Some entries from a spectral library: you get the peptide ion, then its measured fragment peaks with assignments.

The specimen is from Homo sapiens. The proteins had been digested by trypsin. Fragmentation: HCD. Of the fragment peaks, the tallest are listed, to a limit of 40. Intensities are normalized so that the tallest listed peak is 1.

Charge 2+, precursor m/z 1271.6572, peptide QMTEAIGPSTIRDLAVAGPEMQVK
[
138.0548 | 0.04
140.3513 | 0.06
140.4068 | 0.07
141.2968 | 0.10
141.3525 | 0.18
141.4082 | 0.08
246.1809 | 0.04 [y2]
260.1060 | 0.05 [b2]
302.1340 | 0.04 [internal TEA]
374.2395 | 0.06 [y3]
486.2002 | 0.05 [internal PEMQ]
505.2799 | 0.13 [y4]
543.2188 | 0.07 [b5-H2O]
544.2072 | 0.07 [b5-NH3]
561.2319 | 0.08 [b5]
614.2583 | 0.04
656.3065 | 0.04 [b6-H2O]
674.3174 | 0.04 [b6]
713.3253 | 0.05 [b7-H2O]
731.3730 | 0.11 [y6]
788.3960 | 0.21 [y7]
859.4323 | 0.21 [y8]
934.9975 | 0.06 [y18++]
958.5004 | 0.07 [y9]
1027.0591 | 0.06 [y20++]
1029.5420 | 0.04 [y10]
1142.6145 | 0.11 [y11]
1254.1464 | 0.05
1262.6766 | 0.25
1263.1500 | 1.00 [prec-NH3++]
1264.1228 | 0.50
1264.5703 | 0.04
1400.6881 | 0.05 [b13]
1584.8116 | 0.05 [b15]
1666.8604 | 0.05 [b16-NH3]
1683.8766 | 0.13 [b16]
1737.8932 | 0.05 [b17-NH3]
1754.9116 | 0.12 [b17]
1811.9446 | 0.09 [b18]
1868.9948 | 0.10 [y18]
]
Probability correct: 99%

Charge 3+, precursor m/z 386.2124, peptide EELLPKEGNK
[
101.0711 | 0.33
102.0550 | 0.14 [a1]
110.0715 | 1.00
120.0808 | 0.79
129.0656 | 0.24
129.1022 | 0.99 [y1-H2O]
130.0860 | 0.51 [y1-NH3]
136.0753 | 0.28
147.1126 | 0.54 [y1]
180.1016 | 0.39
197.1283 | 0.15
219.1490 | 0.29
239.1131 | 0.19
241.0813 | 0.18 [b2-H2O]
257.1211 | 0.19
257.1396 | 0.30
258.1081 | 0.20
285.1338 | 0.82
294.1475 | 0.19
324.1454 | 0.46
336.6864 | 0.76 [y6++]
342.1537 | 0.15
350.1592 | 0.17
353.6917 | 0.29
393.2305 | 0.24 [y7++]
409.7254 | 0.28
436.2353 | 0.15
447.2191 | 0.14 [y4]
492.2418 | 0.15
496.2282 | 0.18
510.2544 | 0.32
524.1973 | 0.23
529.2709 | 0.14
547.2831 | 0.43
575.3116 | 0.17 [y5]
593.2931 | 0.42
607.2703 | 0.20
657.2891 | 0.64
671.2682 | 0.27
672.3773 | 0.22 [y6]
]
Probability correct: 99%

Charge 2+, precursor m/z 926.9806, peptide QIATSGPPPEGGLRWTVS
[
101.0710 | 0.16 [a1]
129.0656 | 0.10
129.1023 | 0.20
130.0650 | 0.10
136.0758 | 0.13
147.1125 | 0.10
155.0811 | 0.10 [internal GP]
196.1439 | 0.18
197.1283 | 0.24
214.1547 | 0.97 [a2]
224.1394 | 0.17 [b2-H2O]
242.1494 | 0.53 [b2]
295.1765 | 0.22 [b3-H2O]
296.1588 | 0.16 [b3-NH3]
313.1859 | 0.32 [b3]
379.1972 | 0.16
396.2266 | 0.13 [b4-H2O]
397.2063 | 0.27 [b4-NH3]
414.2342 | 0.10 [b4]
448.2173 | 0.11
466.2298 | 0.13
483.2545 | 0.14 [b5-H2O]
523.2538 | 0.17
540.2762 | 0.16 [b6-H2O]
573.7752 | 0.23
599.8143 | 0.23 [y11++]
648.3403 | 0.73 [y5]
818.4512 | 0.12 [y7]
865.4325 | 0.11
875.4702 | 0.34 [y8]
909.4626 | 0.11
917.9739 | 0.54 [prec-H2O++]
1101.5660 | 0.35 [y10]
1146.5439 | 0.59
1198.6216 | 0.58 [y11]
1295.6721 | 1.00 [y12]
1352.6980 | 0.66 [y13]
1439.7279 | 0.44 [y14]
1540.7765 | 0.38 [y15]
1611.8173 | 0.41 [y16]
]
Probability correct: 98%

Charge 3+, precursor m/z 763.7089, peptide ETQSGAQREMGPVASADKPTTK
[
101.0710 | 0.39 [imm Q]
102.0551 | 0.23 [a1]
129.1019 | 0.47 [y1-H2O]
147.1125 | 0.21 [y1]
169.1329 | 0.34
185.0920 | 0.25
203.1018 | 0.26 [a2]
213.0858 | 0.20 [b2-H2O]
231.0966 | 0.20 [b2]
323.1338 | 0.24
341.1438 | 0.38 [b3-H2O]
424.2273 | 0.27 [y8++]
446.2587 | 0.65 [y4]
459.7476 | 0.31 [y9++]
557.8056 | 0.50 [y11++]
574.3539 | 0.55 [y5]
579.2550 | 0.20 [b11-H2O++]
586.3201 | 0.33 [y12++]
681.3345 | 0.37
689.3790 | 0.22 [y6]
757.7056 | 0.55 [prec-H2O+++]
760.4153 | 0.29 [y7]
847.4468 | 0.99 [y8]
858.4291 | 0.34 [y16++]
894.4537 | 0.28
918.4869 | 1.00 [y9]
922.4661 | 0.60 [y18++]
957.4625 | 0.23 [y19-NH3++]
965.9815 | 0.87 [y19++]
1017.5462 | 0.24 [y10]
1021.4877 | 0.27 [b20++]
1030.0031 | 0.36 [y20++]
1030.5111 | 0.52 [y20++ isotope]
1100.4618 | 0.27 [b10-H2O]
1114.5961 | 0.22 [y11]
1118.4762 | 0.26 [b10]
1157.5005 | 0.40 [b11-H2O]
1171.6201 | 0.29 [y12]
1175.5201 | 0.33 [b11]
1176.4958 | 0.19
]
Probability correct: 99%